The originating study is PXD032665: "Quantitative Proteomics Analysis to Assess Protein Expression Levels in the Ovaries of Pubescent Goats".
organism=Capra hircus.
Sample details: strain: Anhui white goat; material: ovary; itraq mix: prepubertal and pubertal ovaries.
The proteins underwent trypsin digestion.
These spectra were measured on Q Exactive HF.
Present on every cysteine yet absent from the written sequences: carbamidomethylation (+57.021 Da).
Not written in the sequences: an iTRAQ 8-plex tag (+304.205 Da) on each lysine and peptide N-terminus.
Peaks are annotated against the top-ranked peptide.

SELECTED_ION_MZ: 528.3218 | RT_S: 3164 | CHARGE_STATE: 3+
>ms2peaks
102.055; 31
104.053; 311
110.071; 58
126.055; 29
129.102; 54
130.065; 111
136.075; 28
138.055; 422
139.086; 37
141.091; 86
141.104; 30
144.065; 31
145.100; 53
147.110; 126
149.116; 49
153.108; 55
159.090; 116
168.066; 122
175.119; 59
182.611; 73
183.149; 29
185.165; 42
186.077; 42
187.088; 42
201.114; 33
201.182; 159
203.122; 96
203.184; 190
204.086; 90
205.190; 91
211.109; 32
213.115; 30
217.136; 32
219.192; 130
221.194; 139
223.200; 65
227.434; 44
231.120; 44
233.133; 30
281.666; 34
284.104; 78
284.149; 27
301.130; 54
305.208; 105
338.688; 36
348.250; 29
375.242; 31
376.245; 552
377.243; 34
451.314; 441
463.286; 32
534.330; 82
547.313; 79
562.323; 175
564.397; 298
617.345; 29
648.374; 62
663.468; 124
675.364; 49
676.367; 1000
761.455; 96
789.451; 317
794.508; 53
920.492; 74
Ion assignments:
| m/z | ion |
|---|---|
| 104.053 | M immonium |
| 159.090 | W immonium |
| 301.130 | int. WN |
| 305.208 | tag ion |
| 348.250 | a1 |
| 376.245 | b1 |
| 451.314 | y1 |
| 534.330 | a2 |
| 562.323 | b2 |
| 564.397 | y2 |
| 648.374 | a3 |
| 663.468 | y3 |
| 676.367 | b3 |
| 761.455 | a4 |
| 789.451 | b4 |
| 794.508 | y4 |
| 920.492 | b5 |
ID: AWNIMVLK
Reliability: firm
Modifications: only the fixed ones
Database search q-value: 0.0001
Precursor neutral mass: 1581.944 Da
Residues the ladder does not order: none